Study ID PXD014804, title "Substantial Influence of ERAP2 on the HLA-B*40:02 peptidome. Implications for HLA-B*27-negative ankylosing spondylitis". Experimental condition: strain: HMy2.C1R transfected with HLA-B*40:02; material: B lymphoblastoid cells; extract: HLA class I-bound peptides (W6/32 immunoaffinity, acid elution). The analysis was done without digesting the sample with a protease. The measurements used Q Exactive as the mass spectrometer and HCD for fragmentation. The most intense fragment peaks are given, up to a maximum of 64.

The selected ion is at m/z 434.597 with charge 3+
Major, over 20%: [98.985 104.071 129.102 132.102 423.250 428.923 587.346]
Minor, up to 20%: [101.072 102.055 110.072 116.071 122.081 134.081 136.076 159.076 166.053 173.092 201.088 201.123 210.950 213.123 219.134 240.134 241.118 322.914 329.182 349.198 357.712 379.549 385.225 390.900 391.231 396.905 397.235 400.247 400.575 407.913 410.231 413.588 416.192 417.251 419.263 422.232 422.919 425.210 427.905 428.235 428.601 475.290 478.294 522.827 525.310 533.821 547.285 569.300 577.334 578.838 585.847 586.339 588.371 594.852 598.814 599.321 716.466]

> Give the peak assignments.
132.102 = y1, 219.134 = y2, 475.290 = y4, 588.371 = y5, 716.466 = y6, 522.827 = y9++, 587.346 = y10++, 357.712 = b6++, 585.847 = b10++, 201.123 = y2-H2O, 329.182 = y3-H2O, 578.838 = y10-NH3++, 240.134 = b2-H2O, 241.118 = b2-NH3, 569.300 = b5-NH3, 349.198 = b6-NH3++, 533.821 = b9-NH3++, 577.334 = b10-NH3++, 428.923 = p-NH3+++, 173.092 = internal AE-CO, 201.088 = internal AE, 101.072 = Q immonium, 102.055 = E immonium

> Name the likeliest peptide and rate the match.
KEKAEKLKQSL (confident)

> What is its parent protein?
Large ribosomal subunit protein eL38 (RPL38, P63173), residues 50 to 60.